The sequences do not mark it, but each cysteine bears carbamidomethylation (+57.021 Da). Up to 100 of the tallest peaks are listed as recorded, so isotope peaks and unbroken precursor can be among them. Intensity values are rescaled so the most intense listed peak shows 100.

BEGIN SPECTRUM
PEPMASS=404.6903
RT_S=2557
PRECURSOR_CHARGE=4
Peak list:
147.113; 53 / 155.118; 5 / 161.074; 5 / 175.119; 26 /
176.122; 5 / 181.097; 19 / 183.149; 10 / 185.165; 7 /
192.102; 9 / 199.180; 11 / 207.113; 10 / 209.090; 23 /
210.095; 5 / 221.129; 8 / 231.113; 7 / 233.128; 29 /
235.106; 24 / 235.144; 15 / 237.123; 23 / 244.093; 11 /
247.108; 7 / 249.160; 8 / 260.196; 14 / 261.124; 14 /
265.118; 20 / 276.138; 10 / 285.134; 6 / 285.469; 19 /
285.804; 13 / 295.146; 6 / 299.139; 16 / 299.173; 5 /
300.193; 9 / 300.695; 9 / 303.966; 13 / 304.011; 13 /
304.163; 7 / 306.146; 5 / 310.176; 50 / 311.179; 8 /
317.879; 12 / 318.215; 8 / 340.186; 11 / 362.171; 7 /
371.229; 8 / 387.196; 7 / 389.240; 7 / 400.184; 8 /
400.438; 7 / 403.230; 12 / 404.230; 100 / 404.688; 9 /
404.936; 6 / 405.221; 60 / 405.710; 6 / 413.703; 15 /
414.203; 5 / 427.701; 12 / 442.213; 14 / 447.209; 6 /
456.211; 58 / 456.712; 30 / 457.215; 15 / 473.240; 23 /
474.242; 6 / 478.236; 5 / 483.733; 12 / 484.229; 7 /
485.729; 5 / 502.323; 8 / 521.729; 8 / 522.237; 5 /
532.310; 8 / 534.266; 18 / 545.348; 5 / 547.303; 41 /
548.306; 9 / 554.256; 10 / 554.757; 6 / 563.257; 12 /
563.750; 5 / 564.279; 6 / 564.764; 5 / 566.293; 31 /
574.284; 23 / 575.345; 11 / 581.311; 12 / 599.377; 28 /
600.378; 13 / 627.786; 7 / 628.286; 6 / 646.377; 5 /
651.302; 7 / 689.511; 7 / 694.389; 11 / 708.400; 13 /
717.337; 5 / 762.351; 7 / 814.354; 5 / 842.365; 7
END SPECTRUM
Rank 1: PYTFHAHGMTYYK
Est. probability: 0.99
Share of listed intensity explained: 35%
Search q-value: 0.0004
Observed mass: 1614.732 Da
Residues whose order the peaks leave open: P1-Y2
Assignments: 147.113 y1 +K, 310.176 y2 +Y, 473.240 y3 +Y, 237.123 y3++, 574.284 y4 +T, 762.351 y6 +GM, 485.729 y8++ +AH, 554.256 y9++ +H, 627.786 y10++ +F, 261.124 b2 +PY, 362.171 b3 +T, 717.337 b6 +FHA, 427.701 b7++ +H, 285.469 b7+++, 456.211 b8++ +G, 521.729 b9++ +M, 447.209 b8-H2O++, 563.257 b10-H2O++, 233.128 a2, 400.184 prec-H2O++++, 400.438 prec-NH3++++, 404.688 prec++++, 285.804 b7+++ isotope, 311.179 y2 isotope, 404.936 prec++++ isotope, 456.712 b8++ isotope, 457.215 b8++ 2nd isotope, 474.242 y3 isotope, 554.757 y9++ isotope, 628.286 y10++ isotope

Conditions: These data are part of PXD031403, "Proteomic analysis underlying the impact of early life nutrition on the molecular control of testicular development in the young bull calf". The specimen is from Bos taurus. Recorded for this sample: material: testes parenchyma. Enzyme: trypsin. The instrument was Q Exactive, and the fragmentation method was HCD.